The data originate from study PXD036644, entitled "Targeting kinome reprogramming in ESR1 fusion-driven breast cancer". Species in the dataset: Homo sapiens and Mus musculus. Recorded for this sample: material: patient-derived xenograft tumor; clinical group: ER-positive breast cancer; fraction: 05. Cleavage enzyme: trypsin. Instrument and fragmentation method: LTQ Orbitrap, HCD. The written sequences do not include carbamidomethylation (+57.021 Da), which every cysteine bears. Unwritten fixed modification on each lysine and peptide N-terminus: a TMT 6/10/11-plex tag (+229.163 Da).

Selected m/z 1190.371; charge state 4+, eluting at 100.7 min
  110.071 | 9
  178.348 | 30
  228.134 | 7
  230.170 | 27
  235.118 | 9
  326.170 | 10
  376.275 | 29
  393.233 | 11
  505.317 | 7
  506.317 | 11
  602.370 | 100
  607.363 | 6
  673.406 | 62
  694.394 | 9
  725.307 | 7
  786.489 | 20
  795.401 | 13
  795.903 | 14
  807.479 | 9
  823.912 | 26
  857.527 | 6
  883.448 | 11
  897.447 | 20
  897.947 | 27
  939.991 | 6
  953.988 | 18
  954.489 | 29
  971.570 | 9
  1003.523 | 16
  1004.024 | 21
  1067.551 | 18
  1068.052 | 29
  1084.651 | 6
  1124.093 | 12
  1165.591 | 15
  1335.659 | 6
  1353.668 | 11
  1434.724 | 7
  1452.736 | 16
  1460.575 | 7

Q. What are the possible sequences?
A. YITSLNEDSTVHGFLVQLPLDSENSINTEEVINAIAPEK, 0.99

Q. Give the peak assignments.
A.
* 376.28 = y1+ +K
* 505.32 = y2+ +E
* 602.37 = y3+ +P
* 673.41 = y4+ +A
* 786.49 = y5+ +I
* 857.53 = y6+ +A
* 971.57 = y7+ +N
* 1084.65 = y8+ +I
* 393.23 = b1+ +Y
* 506.32 = b2+ +I
* 607.36 = b3+ +T
* 694.39 = b4+ +S
* 807.48 = b5+ +L
* 1165.59 = b8+ +NED
* 1353.67 = b10+ +ST
* 1452.74 = b11+ +V
* 795.40 = b12++ +H
* 823.91 = b13++ +G
* 897.45 = b14++ +F
* 953.99 = b15++ +L
* 1003.52 = b16++ +V
* 1067.55 = b17++ +Q
* 1124.09 = b18++ +L
* 1335.66 = b10-H2O+
* 1434.72 = b11-H2O+
* 228.13 = internal LN
* 326.17 = internal PLD
* 110.07 = H immonium
* 230.17 = tag ion
* 795.90 = b12++ M+1
* 897.95 = b14++ M+1
* 954.49 = b15++ M+1
* 1004.02 = b16++ M+1
* 1068.05 = b17++ M+1

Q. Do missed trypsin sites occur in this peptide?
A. There are none.

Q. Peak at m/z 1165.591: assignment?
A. You are looking at b8+ at m/z 1165.591, which corresponds to the first 8 residues (YITSLNED), charge 1+.

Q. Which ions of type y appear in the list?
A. y1, y2, y3, y4, y5, y6, y7 and y8.

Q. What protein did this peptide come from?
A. C-1-tetrahydrofolate synthase, cytoplasmic (MTHFD1, P11586, Homo sapiens), residues 84 to 122.